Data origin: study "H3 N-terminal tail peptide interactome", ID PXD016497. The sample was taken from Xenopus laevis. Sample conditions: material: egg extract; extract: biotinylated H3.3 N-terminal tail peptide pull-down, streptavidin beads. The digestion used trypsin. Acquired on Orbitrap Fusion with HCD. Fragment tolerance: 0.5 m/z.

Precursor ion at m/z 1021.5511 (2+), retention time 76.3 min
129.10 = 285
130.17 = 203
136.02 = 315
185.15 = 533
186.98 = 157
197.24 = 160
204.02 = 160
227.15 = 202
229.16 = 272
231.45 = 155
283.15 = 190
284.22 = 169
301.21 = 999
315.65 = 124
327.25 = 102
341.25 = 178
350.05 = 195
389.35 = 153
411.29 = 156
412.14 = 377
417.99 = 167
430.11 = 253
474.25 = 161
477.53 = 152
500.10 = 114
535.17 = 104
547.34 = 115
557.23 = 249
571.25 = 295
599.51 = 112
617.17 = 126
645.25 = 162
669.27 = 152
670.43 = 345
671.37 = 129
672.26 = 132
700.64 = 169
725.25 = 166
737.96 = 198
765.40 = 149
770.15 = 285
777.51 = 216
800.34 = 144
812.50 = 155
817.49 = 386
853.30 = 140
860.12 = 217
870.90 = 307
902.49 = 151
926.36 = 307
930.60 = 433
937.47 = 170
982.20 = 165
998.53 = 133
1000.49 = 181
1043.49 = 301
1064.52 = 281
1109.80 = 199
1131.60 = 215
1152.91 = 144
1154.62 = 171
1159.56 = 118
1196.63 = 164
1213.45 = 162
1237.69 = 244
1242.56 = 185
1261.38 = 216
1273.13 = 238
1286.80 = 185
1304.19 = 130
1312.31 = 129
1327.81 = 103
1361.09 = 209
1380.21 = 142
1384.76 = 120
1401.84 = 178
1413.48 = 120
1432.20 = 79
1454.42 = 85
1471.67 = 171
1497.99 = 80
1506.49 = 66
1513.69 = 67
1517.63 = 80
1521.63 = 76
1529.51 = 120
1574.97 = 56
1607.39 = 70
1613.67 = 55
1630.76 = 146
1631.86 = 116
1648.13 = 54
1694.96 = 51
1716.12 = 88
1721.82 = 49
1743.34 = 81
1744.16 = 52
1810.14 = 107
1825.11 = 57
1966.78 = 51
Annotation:
y2 +GK 204.02
y3 +P 301.21
y5 +QQ 557.23
y6 +L 670.43
y7 +F 817.49
y8 +L 930.60
y9 +L 1043.49
y13²⁺ 765.40
y14 +T 1630.76
b2 +AL 185.15
b4 +VQ 412.14
y1-H2O 129.10
y3-H2O 283.15
y4-H2O 411.29
y15-H2O²⁺ 870.90
y6 M+1 671.37
y14 M+1 1631.86
Candidates: {"ALVQTEDNQLLFLQQPGK": 0.99}
Elemental formula: C91H148N24O29 | Calculated monoisotopic mass: 2041.0844 Da | Backbone bonds with an ion: 10 of 17 | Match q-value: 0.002 | Order not shown by the fragments: A1-L2, V3-Q4, E6-Q9, G17-K18